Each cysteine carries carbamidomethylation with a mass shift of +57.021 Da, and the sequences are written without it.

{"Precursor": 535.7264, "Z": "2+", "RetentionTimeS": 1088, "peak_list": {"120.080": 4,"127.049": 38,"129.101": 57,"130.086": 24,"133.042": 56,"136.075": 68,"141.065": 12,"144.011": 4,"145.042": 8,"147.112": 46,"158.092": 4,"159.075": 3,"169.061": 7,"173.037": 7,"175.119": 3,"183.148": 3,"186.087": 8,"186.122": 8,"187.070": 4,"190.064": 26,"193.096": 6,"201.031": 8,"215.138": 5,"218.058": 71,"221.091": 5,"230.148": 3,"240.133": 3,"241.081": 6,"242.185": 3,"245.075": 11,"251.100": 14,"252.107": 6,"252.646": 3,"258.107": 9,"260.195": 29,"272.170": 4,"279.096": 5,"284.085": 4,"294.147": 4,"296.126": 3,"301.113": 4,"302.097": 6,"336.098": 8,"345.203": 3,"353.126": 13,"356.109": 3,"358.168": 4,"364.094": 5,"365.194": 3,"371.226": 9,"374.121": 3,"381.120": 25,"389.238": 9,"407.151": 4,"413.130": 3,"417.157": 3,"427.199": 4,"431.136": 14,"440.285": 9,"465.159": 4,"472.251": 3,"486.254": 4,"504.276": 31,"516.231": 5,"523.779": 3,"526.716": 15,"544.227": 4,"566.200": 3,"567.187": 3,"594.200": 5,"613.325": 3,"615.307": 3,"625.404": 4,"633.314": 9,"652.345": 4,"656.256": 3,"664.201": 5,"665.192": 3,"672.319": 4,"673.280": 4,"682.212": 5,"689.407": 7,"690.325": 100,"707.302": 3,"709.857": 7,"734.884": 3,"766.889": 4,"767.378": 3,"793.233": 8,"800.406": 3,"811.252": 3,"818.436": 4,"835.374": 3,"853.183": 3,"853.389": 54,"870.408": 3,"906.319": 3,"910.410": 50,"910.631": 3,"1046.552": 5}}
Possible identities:
1. CGYGEDEIK - confident, 99%
Mods: only the fixed ones; Elemental formula: C44H67N11O18S; Theoretical neutral mass: 1069.4386 Da; Error: -0.4 ppm; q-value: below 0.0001; Protein: Protein kinase domain-containing protein (CELE_F52B5.2, Q20643); Organism: Caenorhabditis elegans; Neutral mass: 1069.438 Da; Order not shown by the fragments: G4-E5
Marked peaks: 129.101 y1-H2O | 130.086 y1-NH3 | 133.042 a1 | 136.075 immonium Y | 147.112 y1 | 159.075 int(GE-CO) | 169.061 int(GE-H2O) | 187.070 int(GE) | 190.064 a2 | 193.096 int(GY-CO) | 218.058 b2 | 221.091 int(GY) | 242.185 y2-H2O | 245.075 int(ED) | 260.195 y2 | 284.085 int(GED-H2O) | 302.097 int(GED) | 353.126 a3 | 356.109 int(EDE-H2O) | 371.226 y3-H2O | 374.121 int(EDE) | 381.120 b3 | 389.238 y3 | 407.151 int(GYGE) | 427.199 y7++ | 431.136 int(GEDE) | 465.159 int(YGED) | 486.254 y4-H2O | 526.716 parent-H2O++ | 567.187 b5 | 664.201 b6-H2O | 672.319 y6-H2O | 682.212 b6 | 690.325 y6 | 811.252 b7 | 835.374 y7-H2O | 853.389 y7 | 906.319 b8-H2O | 910.410 y8

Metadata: The biological source of the sample is Caenorhabditis elegans. Embryo extracts incubated with GFP-Trap beads, washed, boiled in SDS buffer, SDS-PAGE and in-gel digestion; nanoLC (C18, 73-min gradient) on Orbitrap Exploris 480 with FAIMS Pro (CV -45/-65), DDA, label-free quantification. Sample conditions: material: embryos; treatment: heat stress (26 °C); extract: GFP-Trap immunoprecipitation. Digestion was done with trypsin. The measurements used Orbitrap Exploris 480 as the mass spectrometer and HCD for fragmentation.